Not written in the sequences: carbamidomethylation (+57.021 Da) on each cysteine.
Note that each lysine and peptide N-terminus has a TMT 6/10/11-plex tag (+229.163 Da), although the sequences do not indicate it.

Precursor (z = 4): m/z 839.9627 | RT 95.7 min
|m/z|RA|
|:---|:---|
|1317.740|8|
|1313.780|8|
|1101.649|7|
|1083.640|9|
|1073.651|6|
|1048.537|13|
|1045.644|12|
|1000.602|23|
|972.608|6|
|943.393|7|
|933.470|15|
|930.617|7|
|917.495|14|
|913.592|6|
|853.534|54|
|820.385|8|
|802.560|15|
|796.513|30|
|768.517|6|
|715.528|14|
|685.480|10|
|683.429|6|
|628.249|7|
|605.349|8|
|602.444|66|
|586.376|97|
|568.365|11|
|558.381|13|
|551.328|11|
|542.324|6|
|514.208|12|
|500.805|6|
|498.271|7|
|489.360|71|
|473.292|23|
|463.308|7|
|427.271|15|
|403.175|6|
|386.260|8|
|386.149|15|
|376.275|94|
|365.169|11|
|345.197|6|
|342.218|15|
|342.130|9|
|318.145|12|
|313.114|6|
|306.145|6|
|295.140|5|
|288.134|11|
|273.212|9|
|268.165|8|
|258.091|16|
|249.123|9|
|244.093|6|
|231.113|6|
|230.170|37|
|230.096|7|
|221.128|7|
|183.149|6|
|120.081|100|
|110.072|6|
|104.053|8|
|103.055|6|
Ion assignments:
- 376.275: y1 +K
- 489.360: y2 +L
- 602.444: y3 +L
- 715.528: y4 +I
- 802.560: y5 +S
- 930.617: y6 +Q
- 1045.644: y7 +D
- 386.260: b2 +GV
- 473.292: b3 +S
- 586.376: b4 +L
- 683.429: b5 +P
- 796.513: b6 +L
- 853.534: b7 +G
- 1000.602: b8 +F
- 1101.649: b9 +T
- 913.592: y6-NH3
- 568.365: b4-H2O
- 1083.640: b9-H2O
- 1317.740: b11-H2O
- 558.381: a4
- 768.517: a6
- 972.608: a8
- 1073.651: a9
- 221.128: int(FT-CO)
- 230.096: int(PC-CO)
- 231.113: int(FT-H2O)
- 244.093: int(DQ)
- 249.123: int(FT)
- 258.091: int(PC)
- 268.165: int(PLG)
- 288.134: int(GFT-H2O)
- 306.145: int(GFT)
- 386.149: int(PCQ)
- 514.208: int(PCQQ)
- 628.249: int(PCQQN)
- 120.081: imm F
- 230.170: whole tag
Candidate: GVSLPLGFTFSFPCQQNSLDQSILLK selected as M+2, probability 95%
Mods: only the fixed ones; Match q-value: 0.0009; From protein: Hexokinase-2 (Hk2, O08528); Organism: Mus musculus; Observed mass: 3355.822 Da (M+2 peak); Residues the ladder does not order: G1-V2, F10-L19

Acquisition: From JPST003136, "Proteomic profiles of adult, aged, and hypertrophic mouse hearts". This one is from Mus musculus. Recorded for this sample: strain: C57BL/6J; material: heart left ventricle. Enzyme used for proteolysis: trypsin. Instrument = Q Exactive; fragmentation = HCD.